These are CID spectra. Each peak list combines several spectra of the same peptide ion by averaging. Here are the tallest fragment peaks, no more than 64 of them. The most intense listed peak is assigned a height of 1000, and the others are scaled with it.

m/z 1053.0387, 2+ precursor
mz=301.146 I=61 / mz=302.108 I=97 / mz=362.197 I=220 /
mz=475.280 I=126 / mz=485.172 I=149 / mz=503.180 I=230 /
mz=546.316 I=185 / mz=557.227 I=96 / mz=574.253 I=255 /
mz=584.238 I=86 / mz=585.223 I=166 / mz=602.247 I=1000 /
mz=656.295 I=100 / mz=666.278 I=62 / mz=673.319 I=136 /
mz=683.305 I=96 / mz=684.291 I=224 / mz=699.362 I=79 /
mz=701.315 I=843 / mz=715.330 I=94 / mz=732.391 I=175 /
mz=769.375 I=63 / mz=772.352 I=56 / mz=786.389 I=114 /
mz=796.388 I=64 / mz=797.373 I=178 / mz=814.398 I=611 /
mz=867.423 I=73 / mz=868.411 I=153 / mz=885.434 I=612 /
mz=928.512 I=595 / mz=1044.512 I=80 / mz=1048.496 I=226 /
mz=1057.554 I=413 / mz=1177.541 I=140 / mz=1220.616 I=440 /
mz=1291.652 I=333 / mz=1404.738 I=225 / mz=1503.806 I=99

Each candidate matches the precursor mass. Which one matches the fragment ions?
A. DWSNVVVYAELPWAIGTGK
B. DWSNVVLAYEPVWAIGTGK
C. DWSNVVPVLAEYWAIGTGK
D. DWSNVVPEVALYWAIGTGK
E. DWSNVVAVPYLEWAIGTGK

The peptide is DWSNVVLAYEPVWAIGTGK (B). Matching the b and y ions to the spectrum gives 10 for A, 18 for B, 10 for C, 10 for D and 11 for E.

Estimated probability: 99%
Peak identities: int. SNV (301.146); b2 (302.108); y4 (362.197); y5 (475.280); b4-H2O (485.172); b4 (503.180); y6 (546.316); a5 (574.253); b5-H2O (584.238); b5-NH3 (585.223); b5 (602.247); a6 (673.319); b6-H2O (683.305); b6-NH3 (684.291); b6 (701.315); y7 (732.391); b7-H2O (796.388); b7-NH3 (797.373); b7 (814.398); b8-H2O (867.423); b8-NH3 (868.411); b8 (885.434); y9 (928.512); precursor-NH3 2+ (1044.512); b9 (1048.496); y10 (1057.554); b10 (1177.541); y11 (1220.616); y12 (1291.652); y13 (1404.738); y14 (1503.806)